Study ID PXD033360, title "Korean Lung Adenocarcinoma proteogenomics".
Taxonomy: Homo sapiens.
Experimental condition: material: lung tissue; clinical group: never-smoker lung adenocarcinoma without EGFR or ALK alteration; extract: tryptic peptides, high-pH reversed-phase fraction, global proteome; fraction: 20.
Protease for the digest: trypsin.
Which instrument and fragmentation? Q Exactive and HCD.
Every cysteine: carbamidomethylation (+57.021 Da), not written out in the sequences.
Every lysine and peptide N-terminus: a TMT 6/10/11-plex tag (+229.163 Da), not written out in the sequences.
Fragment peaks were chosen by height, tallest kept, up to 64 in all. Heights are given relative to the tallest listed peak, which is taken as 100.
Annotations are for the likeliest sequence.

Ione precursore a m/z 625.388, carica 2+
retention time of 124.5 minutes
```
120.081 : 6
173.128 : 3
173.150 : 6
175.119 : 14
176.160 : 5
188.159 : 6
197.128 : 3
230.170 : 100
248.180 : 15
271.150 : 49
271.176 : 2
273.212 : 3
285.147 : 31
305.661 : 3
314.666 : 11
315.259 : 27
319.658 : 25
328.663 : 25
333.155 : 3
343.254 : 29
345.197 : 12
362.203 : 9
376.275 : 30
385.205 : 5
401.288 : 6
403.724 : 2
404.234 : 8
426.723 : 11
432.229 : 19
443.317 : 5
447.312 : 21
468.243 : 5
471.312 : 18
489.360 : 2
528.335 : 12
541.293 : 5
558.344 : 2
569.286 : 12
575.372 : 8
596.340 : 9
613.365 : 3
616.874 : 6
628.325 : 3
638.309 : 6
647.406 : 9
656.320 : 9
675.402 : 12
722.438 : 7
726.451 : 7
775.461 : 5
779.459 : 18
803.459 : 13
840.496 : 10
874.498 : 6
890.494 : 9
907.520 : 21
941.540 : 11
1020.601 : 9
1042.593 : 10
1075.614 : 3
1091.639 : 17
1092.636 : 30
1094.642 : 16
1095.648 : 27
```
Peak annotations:
ion	m/z
immonium F	120.08
intact tag	230.17
a1	315.26
internal-QGF	333.16
b1	343.25
y1	376.28
a2	443.32
y2	447.31
b2	471.31
b3	528.34
y3-17	558.34
y3	575.37
p-17^2+	616.87
a4	647.41
b4	675.40
y4	722.44
a5	775.46
y5	779.46
b5	803.46
b6	874.50
y6-17	890.49
y6	907.52
Assignment: IQGFQAK (confidence 0.99)
Modifications: only the fixed ones
Molecular formula: C52[13C]8H98N12[15N]2O14
Theoretical neutral mass: 1248.7596 Da
Share of listed intensity explained: 44%
Bond coverage: 6 of 6
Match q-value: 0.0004
Protein match: Tripartite motif-containing protein 26 (TRIM26, Q12899)
Position in protein: 163-169
Neutral mass: 1248.761 Da